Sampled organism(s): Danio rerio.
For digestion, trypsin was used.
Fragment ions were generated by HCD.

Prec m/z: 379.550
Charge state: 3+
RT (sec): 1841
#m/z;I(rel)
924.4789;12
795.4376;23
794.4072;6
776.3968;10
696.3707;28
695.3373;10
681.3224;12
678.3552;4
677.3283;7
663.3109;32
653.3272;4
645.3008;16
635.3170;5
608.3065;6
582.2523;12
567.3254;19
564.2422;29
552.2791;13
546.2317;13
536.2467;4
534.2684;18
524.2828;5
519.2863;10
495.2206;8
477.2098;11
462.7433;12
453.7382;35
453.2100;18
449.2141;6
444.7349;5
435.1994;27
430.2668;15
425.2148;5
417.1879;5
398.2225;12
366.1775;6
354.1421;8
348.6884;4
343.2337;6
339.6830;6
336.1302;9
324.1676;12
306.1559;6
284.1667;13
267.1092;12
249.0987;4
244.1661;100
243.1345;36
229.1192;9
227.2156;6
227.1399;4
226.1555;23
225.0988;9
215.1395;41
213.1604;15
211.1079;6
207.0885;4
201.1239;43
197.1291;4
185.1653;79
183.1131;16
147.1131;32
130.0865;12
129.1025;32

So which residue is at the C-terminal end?
K, that is, lysine.

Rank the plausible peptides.
VLEVEHSVPK
Chance of being right: 99%

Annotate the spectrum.
129.1025 is y1-H2O, 130.0865 is y1-NH3, 147.1131 is y1, 185.1653 is a2, 197.1291 is internal-VP, 201.1239 is internal-EV-CO, 207.0885 is internal-HS-H2O, 211.1079 is internal-EV-H2O, 213.1604 is b2, 215.1395 is internal-LE-CO, 225.0988 is internal-HS, 226.1555 is y2-H2O, 227.1399 is y2-NH3, 229.1192 is internal-EV, 243.1345 is internal-LE, 244.1661 is y2, 249.0987 is internal-EH-H2O, 267.1092 is internal-EH, 284.1667 is y5 2+, 306.1559 is internal-HSV-H2O, 324.1676 is internal-HSV, 336.1302 is internal-EHS-H2O, 339.6830 is y6-H2O 2+, 343.2337 is y3, 348.6884 is y6 2+, 354.1421 is internal-EHS, 366.1775 is internal-VEH, 398.2225 is y7 2+, 430.2668 is y4, 453.2100 is internal-VEHS, 453.7382 is y8-H2O 2+, 462.7433 is y8 2+, 495.2206 is internal-EVEH, 519.2863 is y9 2+, 567.3254 is y5, 678.3552 is y6-H2O, 696.3707 is y6, 776.3968 is b7-H2O, 794.4072 is b7, 795.4376 is y7, 924.4789 is y8

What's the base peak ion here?
You are looking at y2 at m/z 244.1661, which corresponds to the last 2 residues (PK), charge 1+.

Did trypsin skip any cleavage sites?
No missed sites.

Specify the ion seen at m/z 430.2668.
Peak m/z 430.2668 -> y4: the last 4 residues (SVPK), charge 1+.

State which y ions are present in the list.
y1, y2, y3, y4, y5, y6, y7, y8 and y9.